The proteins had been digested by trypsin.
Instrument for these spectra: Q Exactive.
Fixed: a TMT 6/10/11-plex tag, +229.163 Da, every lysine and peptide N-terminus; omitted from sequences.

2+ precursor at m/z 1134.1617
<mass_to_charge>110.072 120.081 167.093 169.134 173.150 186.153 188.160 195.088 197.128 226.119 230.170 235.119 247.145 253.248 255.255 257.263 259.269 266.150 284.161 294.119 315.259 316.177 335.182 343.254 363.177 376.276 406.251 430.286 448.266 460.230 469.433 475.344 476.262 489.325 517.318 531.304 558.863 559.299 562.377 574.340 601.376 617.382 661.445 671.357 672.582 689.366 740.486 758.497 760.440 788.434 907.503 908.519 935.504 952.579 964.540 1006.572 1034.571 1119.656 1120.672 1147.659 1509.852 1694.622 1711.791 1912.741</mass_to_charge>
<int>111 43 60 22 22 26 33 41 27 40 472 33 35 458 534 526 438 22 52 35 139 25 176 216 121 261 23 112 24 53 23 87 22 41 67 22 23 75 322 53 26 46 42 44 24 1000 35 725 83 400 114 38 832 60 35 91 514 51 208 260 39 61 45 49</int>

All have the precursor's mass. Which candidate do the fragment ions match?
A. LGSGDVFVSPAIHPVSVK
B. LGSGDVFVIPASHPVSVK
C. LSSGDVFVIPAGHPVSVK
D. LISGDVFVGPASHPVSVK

C, which is LSSGDVFVIPAGHPVSVK. The number of matched b and y ions is 7 for A, 7 for B, 17 for C and 7 for D.

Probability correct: 99%
Marked peaks: 110.072 (H immonium), 120.081 (F immonium), 167.093 (internal GH-CO), 169.134 (internal PV-CO), 195.088 (internal GH), 197.128 (internal PV), 226.119 (internal PAG), 230.170 (intact tag), 235.119 (internal HP), 247.145 (internal VF), 266.150 (internal PVS-H2O), 284.161 (internal PVS), 315.259 (a1), 343.254 (b1), 363.177 (internal PAGH), 376.276 (y1), 430.286 (b2), 460.230 (internal PAGHP), 475.344 (y2), 489.325 (a3), 517.318 (b3), 559.299 (internal PAGHPV), 562.377 (y3), 574.340 (b4), 617.382 (y10++), 661.445 (y4), 671.357 (b5-H2O), 689.366 (b5), 740.486 (y5-H2O), 758.497 (y5), 760.440 (a6), 788.434 (b6), 907.503 (a7), 935.504 (b7), 952.579 (y7), 1006.572 (a8), 1034.571 (b8), 1119.656 (a9), 1120.672 (y9), 1147.659 (b9)